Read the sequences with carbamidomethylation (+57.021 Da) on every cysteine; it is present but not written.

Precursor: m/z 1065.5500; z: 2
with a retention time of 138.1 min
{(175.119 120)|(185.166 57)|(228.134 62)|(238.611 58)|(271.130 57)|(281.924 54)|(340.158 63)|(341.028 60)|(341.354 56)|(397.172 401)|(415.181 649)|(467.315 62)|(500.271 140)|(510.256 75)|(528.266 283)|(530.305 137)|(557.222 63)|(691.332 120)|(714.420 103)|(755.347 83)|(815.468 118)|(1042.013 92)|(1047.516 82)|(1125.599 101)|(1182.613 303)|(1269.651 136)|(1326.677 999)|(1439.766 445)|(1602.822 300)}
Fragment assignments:
mz,ion
175.119,y1 +R
530.305,y4 +QNL
714.420,y6 +AI
815.468,y7 +T
1125.599,y9 +YF
1182.613,y10 +G
1269.651,y11 +S
1326.677,y12 +G
1439.766,y13 +L
1602.822,y14 +Y
271.130,b2 +(+42.01)-ID
415.181,b4 +SG
528.266,b5 +L
691.332,b6 +Y
397.172,b4-18
510.256,b5-18
500.271,a5
228.134,int. NL
Suggested sequence: (+42.01)-IDSGLYLGSGYFTAIQNLR - secure
Mods: acetylation on the N-terminus
Monoisotopic mass: 2129.0793 Da
Precursor mass error: +2.9 ppm
Intensity explained: 86%
From protein: Lactotransferrin (LTF, P02788)
Location: 333-351
Stretches of unproven order: I1-D2, S3-G4, Y11-F12, A14-I15, Q16-L18

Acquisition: Organism of origin: Homo sapiens. Conditions of this sample: material: monocyte culture supernatant (secretome); method: SDS-PAGE in-gel digest, nanoLC-MS/MS Q Exactive HCD, label-free. Enzymatic digestion was performed using trypsin. Peptide fragmentation: HCD.